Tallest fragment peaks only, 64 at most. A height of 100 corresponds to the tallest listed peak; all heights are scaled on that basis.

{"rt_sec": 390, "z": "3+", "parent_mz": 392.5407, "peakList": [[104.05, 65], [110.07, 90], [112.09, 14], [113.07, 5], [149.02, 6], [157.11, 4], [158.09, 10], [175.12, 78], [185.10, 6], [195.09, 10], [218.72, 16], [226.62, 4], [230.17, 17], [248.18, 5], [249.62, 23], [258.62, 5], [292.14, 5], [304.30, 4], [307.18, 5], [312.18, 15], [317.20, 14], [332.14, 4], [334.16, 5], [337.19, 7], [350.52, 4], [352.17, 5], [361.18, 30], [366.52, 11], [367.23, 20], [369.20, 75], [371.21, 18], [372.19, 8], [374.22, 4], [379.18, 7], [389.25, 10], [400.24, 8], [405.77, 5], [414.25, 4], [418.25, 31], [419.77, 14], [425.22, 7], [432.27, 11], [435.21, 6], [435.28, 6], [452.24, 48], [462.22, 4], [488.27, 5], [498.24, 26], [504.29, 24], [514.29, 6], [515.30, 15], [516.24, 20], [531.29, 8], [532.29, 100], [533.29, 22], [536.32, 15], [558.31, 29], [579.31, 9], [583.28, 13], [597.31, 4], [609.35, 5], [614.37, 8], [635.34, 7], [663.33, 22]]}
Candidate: [TMT6plex]-TTM[Oxidation]VHGER (98%)
Modifications: a TMT 6/10/11-plex tag on the N-terminus and oxidation on M3; Calculated mass: 1174.5967 Da; Precursor error: +3.0 ppm; Explained intensity: 39%; Taxon: Rattus norvegicus; Stretches of unproven order: T1-T2, G6-E7
Assigned peaks: 104.05 [Imm-M], 110.07 [Imm-H], 112.09 [Imm-R-NH3], 157.11 [y_1-H2O+], 158.09 [y_1-NH3+], 175.12 [y_1+], 230.17 [whole tag], 249.62 [y_4++], 361.18 [y_3+], 371.21 [prec-CH4SO+++], 414.25 [b_2-H2O+], 432.27 [b_2+], 498.24 [y_4+], 515.30 [b_3-CH4SO+], 579.31 [b_3+], 597.31 [y_5+], 614.37 [b_4-CH4SO+]

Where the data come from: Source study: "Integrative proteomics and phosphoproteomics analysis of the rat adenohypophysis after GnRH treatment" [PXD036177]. This one is from Rattus norvegicus. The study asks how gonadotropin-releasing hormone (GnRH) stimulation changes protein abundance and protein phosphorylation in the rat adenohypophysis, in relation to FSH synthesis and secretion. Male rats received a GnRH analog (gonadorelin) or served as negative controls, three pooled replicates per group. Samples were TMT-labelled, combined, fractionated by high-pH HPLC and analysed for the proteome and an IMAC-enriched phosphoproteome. Enzymatic digestion was performed using trypsin. Fragment spectra were generated by HCD and measured on Q Exactive HF.